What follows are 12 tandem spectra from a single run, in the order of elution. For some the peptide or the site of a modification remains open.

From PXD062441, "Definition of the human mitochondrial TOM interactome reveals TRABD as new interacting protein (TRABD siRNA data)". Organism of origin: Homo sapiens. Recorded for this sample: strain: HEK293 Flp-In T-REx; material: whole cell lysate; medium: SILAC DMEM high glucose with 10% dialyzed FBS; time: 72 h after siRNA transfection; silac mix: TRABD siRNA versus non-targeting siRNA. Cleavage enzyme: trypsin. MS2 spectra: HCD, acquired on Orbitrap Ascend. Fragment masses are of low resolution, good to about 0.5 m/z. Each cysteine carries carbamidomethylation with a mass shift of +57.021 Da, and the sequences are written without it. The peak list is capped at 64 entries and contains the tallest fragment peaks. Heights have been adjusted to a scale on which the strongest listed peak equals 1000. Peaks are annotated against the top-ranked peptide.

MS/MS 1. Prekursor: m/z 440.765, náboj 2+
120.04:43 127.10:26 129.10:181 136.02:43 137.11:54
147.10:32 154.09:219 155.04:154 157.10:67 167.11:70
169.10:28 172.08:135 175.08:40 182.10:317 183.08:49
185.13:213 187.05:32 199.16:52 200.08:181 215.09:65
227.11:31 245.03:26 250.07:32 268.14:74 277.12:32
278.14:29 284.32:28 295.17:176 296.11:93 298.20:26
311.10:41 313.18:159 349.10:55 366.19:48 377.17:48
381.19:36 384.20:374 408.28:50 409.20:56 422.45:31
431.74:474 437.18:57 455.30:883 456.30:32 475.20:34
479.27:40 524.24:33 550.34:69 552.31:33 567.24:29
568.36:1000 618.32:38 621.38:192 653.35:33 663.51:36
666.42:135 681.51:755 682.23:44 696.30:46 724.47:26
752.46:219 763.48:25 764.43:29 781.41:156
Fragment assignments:
y1-18: 167.11
a2: 172.08
b2-18: 182.10
y1: 185.13
b2: 200.08
b3-18 or y2-18: 295.17
y2 or b3: 313.18
y3-18: 366.19
y3: 384.20
b4-18: 408.28
b4-17: 409.20
prec-18^2+: 431.74
y4: 455.30
y4 iso1: 456.30
b5-18: 479.27
y5: 568.36
y6: 681.51
b7: 696.30
y7: 752.46
Best match: QAILAAQR(+10) [0.99]
PTMs: a heavy SILAC label on R8
Calculated mass: 879.5166 Da
Backbone bonds with an ion: 6 of 7
Protein: Endothelial differentiation-related factor 1 (EDF1, O60869)
Stretches of unproven order: A6-Q7

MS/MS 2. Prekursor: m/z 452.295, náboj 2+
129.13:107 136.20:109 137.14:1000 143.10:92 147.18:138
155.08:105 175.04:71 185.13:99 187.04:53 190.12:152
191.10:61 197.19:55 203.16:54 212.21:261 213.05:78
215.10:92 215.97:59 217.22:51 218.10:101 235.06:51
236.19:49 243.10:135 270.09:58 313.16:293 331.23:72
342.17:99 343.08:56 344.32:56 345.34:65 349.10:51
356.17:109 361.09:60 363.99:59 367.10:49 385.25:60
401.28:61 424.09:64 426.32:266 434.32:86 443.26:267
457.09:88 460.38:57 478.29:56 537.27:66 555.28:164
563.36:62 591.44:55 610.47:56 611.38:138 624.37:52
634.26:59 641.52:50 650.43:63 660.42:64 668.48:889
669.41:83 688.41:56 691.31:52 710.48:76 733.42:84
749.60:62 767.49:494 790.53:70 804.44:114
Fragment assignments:
y1-18: 137.14
y1: 155.08
y2: 212.21
b2-18: 218.10
y3: 313.16
b3-18: 331.23
y4: 426.32
prec-18^2+: 443.26
b4-18: 460.38
b4: 478.29
y5-18: 537.27
y5: 555.28
b5: 591.44
y6-18: 650.43
y6: 668.48
y6 iso1: 669.41
y7: 767.49
Best match: K(+8)VLELTGK(+8) [0.99]
PTMs: a heavy SILAC label on K1 and a heavy SILAC label on K8
Calculated mass: 902.5772 Da
Backbone bonds with an ion: 7 of 7
Protein: Glutamine amidotransferase-like class 1 domain-containing protein 3, mitochondrial (GATD3, P0DPI2)
Stretches of unproven order: none

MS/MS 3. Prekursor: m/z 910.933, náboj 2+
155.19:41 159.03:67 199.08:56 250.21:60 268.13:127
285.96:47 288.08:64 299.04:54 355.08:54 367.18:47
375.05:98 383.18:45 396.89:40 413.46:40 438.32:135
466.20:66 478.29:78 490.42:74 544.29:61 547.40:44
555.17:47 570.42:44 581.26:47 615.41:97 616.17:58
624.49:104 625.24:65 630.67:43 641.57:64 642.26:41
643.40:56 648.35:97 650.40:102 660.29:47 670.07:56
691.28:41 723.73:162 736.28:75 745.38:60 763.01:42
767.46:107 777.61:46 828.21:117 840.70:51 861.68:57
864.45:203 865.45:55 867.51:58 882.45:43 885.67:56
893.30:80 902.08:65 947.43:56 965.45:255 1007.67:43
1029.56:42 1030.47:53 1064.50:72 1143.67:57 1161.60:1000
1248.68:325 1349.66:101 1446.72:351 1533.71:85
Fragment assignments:
y1: 155.19
b2: 159.03
b3: 288.08
b4: 375.05
y5: 547.40
b6-18: 555.17
y11^2+: 581.26
b7-18: 642.26
y6: 648.35
b7: 660.29
y14^2+: 723.73
y15^2+: 767.46
y8: 864.45
y8 iso1: 865.45
y17^2+: 867.51
prec-18^2+: 902.08
y9-18: 947.43
y9: 965.45
y10: 1064.50
y11-18: 1143.67
y11: 1161.60
y12: 1248.68
y13: 1349.66
y14: 1446.72
y15: 1533.71
Best match: SAESPTSPVTSETGSTFK(+8) [0.99]
PTMs: a heavy SILAC label on K18
Calculated mass: 1819.8567 Da
Backbone bonds with an ion: 13 of 17
Protein: A-kinase anchor protein 12 (AKAP12, Q02952)
Stretches of unproven order: S11-E12, G14-F17

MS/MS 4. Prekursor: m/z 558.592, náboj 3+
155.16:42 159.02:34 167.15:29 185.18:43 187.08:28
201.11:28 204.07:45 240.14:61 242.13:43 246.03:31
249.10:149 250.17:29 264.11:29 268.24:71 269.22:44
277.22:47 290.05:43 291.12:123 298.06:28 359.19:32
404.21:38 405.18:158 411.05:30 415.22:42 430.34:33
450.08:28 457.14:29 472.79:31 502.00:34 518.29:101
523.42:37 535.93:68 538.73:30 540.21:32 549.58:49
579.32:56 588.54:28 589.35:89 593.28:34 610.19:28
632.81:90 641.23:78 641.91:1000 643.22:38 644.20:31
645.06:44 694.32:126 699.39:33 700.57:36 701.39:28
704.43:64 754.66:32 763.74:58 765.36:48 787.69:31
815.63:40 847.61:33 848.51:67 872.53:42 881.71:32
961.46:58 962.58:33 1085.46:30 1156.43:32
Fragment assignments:
y1-18: 167.15
y1: 185.18
y2: 242.13
a2: 249.10
b2: 277.22
y3: 405.18
y4: 518.29
y5: 589.35
y10^2+: 593.28
y11-18^2+: 632.81
y11^2+: 641.91
y12^2+: 699.39
y6: 704.43
b9: 1085.46
b10: 1156.43
Best match: FEDPR(+10)DAEDAIYGR(+10) [0.99]
PTMs: a heavy SILAC label on R5 and a heavy SILAC label on R14
Calculated mass: 1672.7596 Da
Backbone bonds with an ion: 9 of 13
Protein: Serine/arginine-rich splicing factor 9 (SRSF9, Q13242)
Stretches of unproven order: F1-E2, R5-E8

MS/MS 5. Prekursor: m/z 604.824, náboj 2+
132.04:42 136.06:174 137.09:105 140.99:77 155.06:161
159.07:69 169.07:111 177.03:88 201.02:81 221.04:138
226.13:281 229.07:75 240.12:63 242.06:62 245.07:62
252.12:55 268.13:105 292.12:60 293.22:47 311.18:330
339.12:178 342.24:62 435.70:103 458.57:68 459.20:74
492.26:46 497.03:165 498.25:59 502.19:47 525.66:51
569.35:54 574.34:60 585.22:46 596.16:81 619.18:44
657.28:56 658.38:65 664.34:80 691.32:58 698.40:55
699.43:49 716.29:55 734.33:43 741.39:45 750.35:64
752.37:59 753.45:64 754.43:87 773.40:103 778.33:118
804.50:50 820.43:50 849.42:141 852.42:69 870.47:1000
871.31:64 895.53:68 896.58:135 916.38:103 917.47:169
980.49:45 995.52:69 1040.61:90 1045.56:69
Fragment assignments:
y1: 155.06
b2: 169.07
b3: 226.13
y2: 268.13
a4: 311.18
b4: 339.12
y8^2+: 435.70
y9^2+: 492.26
y4: 498.25
y11^2+: 569.35
y7: 773.40
y8-18: 852.42
y8: 870.47
y8 iso1: 871.31
y10: 1040.61
Best match: APGIPSGMETLK(+8) [0.99]
PTMs: a heavy SILAC label on K12
Calculated mass: 1207.6362 Da
Backbone bonds with an ion: 8 of 11
Protein: Sulfotransferase 1A1 (SULT1A1, P50225)
Stretches of unproven order: S6-M8, E9-T10

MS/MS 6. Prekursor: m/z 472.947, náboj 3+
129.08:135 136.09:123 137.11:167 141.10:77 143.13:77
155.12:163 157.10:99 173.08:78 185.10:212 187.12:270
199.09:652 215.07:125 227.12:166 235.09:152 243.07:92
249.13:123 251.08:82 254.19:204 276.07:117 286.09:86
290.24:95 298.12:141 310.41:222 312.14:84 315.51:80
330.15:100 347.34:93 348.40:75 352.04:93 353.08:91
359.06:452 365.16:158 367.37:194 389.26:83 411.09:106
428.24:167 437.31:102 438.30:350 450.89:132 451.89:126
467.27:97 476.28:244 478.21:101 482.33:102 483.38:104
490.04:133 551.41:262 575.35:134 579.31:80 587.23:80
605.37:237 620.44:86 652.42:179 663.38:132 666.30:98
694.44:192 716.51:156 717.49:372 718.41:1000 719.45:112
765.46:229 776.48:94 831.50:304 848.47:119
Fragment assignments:
y1-18: 137.11
y1: 155.12
y2: 254.19
b5^2+: 290.24
b3: 365.16
y3: 367.37
y4: 438.30
prec-18^3+: 467.27
b4: 478.21
y5: 551.41
b5: 579.31
y6: 652.42
b6: 694.44
b7: 765.46
Best match: VQHITDATLAIVK(+8) [0.99]
PTMs: a heavy SILAC label on K13
Calculated mass: 1415.8228 Da
Backbone bonds with an ion: 10 of 12
Protein: Acylglycerol kinase, mitochondrial (AGK, Q53H12)
Stretches of unproven order: V1-H3

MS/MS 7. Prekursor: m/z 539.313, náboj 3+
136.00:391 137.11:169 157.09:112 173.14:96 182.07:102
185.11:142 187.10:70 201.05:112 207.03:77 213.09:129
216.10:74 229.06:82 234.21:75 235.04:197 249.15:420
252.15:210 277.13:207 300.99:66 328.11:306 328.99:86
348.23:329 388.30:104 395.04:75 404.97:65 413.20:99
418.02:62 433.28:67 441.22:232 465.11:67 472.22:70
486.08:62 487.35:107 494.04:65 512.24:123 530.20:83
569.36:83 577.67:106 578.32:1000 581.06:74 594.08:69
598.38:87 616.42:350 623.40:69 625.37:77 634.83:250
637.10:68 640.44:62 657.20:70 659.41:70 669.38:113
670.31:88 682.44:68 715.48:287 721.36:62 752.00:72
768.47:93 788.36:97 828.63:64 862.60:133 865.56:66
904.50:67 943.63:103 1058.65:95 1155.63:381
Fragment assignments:
immonium Y: 136.00
y2-18: 234.21
a2: 249.15
y2: 252.15
b2: 277.13
b3: 348.23
y3: 388.30
a4: 433.28
y8^2+: 472.22
y4: 487.35
y10-18^2+: 569.36
y10^2+: 578.32
y5-18: 598.38
y5: 616.42
y11^2+: 634.83
y6: 715.48
y13^2+: 752.00
b7: 788.36
y7: 828.63
y8: 943.63
y9: 1058.65
y10: 1155.63
Best match: IYALPDDLVEVK(+8)PK(+8) [0.99]
PTMs: a heavy SILAC label on K12 and a heavy SILAC label on K14
Calculated mass: 1614.9204 Da
Backbone bonds with an ion: 12 of 13
Protein: Plastin-1 (PLS1, Q14651)
Stretches of unproven order: P13-K14

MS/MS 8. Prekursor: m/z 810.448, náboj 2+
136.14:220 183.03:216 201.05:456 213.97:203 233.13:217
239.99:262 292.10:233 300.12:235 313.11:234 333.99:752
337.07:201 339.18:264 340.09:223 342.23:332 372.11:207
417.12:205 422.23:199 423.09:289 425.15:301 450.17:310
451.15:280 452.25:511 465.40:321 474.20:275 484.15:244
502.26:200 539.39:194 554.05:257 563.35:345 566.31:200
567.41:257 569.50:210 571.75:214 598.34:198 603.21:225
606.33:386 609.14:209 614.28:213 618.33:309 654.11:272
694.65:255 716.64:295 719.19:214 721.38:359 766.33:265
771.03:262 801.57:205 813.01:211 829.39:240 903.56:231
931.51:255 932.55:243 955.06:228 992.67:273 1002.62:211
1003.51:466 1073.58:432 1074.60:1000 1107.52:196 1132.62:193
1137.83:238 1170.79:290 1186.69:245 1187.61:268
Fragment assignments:
b2-18: 183.03
b2: 201.05
b3-18: 239.99
a5: 372.11
y4: 422.23
y6: 606.33
y7: 766.33
prec-18^2+: 801.57
y9: 992.67
y10: 1107.52
Best match: TVGAALDILCPSGPIK(+8) [0.40]; something else [0.60]

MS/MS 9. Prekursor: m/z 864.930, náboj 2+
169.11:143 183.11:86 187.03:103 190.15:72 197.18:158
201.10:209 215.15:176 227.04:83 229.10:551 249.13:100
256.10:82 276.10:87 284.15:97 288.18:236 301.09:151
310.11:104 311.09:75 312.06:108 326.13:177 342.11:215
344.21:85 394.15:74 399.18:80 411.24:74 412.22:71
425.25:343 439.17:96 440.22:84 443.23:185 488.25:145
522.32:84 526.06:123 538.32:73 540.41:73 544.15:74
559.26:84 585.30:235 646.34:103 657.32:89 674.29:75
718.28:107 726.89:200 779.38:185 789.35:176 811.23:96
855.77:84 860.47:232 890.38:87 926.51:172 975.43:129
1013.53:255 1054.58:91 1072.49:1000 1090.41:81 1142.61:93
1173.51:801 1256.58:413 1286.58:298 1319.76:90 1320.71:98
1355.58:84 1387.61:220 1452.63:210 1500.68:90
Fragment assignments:
a2: 201.10
b2: 229.10
y2: 284.15
b3: 342.11
y3: 399.18
b4-18: 425.25
b4: 443.23
y7^2+: 488.25
b5-18: 538.32
y4: 585.30
b6: 657.32
prec-18^2+: 855.77
y6: 860.47
y7: 975.43
y8: 1072.49
y9: 1173.51
y10: 1286.58
y11: 1387.61
y12: 1500.68
Best match: VELTITPDFQWDEK(+8) [0.99]
PTMs: a heavy SILAC label on K14
Calculated mass: 1727.8498 Da
Backbone bonds with an ion: 10 of 13
Protein: U5 small nuclear ribonucleoprotein 200 kDa helicase (SNRNP200, O75643)
Stretches of unproven order: V1-E2, F9-Q10, E13-K14

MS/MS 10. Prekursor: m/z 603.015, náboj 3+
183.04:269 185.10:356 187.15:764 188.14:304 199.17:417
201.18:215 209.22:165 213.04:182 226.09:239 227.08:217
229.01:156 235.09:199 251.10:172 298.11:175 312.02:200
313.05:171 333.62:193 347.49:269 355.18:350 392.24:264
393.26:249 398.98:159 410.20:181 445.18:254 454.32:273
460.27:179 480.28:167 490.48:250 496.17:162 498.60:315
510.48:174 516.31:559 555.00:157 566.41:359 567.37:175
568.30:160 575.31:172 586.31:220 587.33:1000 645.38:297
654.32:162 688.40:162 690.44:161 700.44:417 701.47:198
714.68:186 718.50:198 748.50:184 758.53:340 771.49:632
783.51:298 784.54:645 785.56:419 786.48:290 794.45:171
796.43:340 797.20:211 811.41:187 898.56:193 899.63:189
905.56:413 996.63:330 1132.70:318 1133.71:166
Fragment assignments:
y1: 185.10
a2: 199.17
b2-18: 209.22
y2: 298.11
b3: 355.18
y3: 445.18
b4: 454.32
y9^2+: 498.60
y4: 516.31
y5: 587.33
y6: 700.44
y6 iso1: 701.47
y7: 771.49
b7-17: 794.45
b7: 811.41
y9: 996.63
Best match: LLQVVEEPQALAAFLR(+10) [0.99]
PTMs: a heavy SILAC label on R16
Calculated mass: 1806.0279 Da
Backbone bonds with an ion: 10 of 15
Protein: Glutamate-rich WD repeat-containing protein 1 (GRWD1, Q9BQ67)
Stretches of unproven order: L1-Q3, V5-E7, P8-Q9

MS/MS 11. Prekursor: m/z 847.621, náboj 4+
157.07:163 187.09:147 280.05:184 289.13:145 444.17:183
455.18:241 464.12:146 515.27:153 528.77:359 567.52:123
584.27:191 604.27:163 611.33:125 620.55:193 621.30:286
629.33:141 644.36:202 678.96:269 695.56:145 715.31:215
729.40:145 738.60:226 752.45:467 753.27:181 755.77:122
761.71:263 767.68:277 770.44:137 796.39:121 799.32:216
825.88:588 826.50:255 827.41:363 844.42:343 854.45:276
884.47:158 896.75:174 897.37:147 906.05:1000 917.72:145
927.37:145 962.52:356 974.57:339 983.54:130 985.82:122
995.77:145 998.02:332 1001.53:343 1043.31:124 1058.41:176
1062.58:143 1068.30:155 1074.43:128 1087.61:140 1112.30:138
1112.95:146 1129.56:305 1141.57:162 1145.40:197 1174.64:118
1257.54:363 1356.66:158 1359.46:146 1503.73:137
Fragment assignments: nothing assigned
Best match: no confident match

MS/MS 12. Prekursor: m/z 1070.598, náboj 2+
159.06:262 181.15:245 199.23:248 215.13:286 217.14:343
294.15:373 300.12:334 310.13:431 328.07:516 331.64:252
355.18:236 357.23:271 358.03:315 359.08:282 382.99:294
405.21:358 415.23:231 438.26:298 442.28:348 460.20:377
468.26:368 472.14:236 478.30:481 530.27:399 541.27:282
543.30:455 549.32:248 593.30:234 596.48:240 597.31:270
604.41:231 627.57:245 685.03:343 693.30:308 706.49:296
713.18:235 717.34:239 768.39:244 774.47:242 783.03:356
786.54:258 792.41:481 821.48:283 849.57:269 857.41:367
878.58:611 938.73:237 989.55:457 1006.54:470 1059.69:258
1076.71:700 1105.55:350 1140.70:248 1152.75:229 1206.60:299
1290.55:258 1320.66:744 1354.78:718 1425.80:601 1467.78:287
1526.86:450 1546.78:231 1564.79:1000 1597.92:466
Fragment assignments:
a2: 159.06
y4: 438.26
b5: 543.30
y5-17: 549.32
b6-17: 597.31
y12^2+: 627.57
b8-18: 768.39
b8: 786.54
y9: 938.73
y11: 1152.75
y13: 1354.78
y14: 1425.80
y15: 1526.86
a16: 1546.78
y16: 1597.92
Best match: SVENLATATTTLTSLAQLLGK(+8) [0.90]
PTMs: a heavy SILAC label on K21
Calculated mass: 2139.1878 Da
Backbone bonds with an ion: 8 of 20
Protein: GPI-anchor transamidase component PIGS (PIGS, Q96S52)
Stretches of unproven order: S1-L5, T11-L12, T13-Q17, L18-K21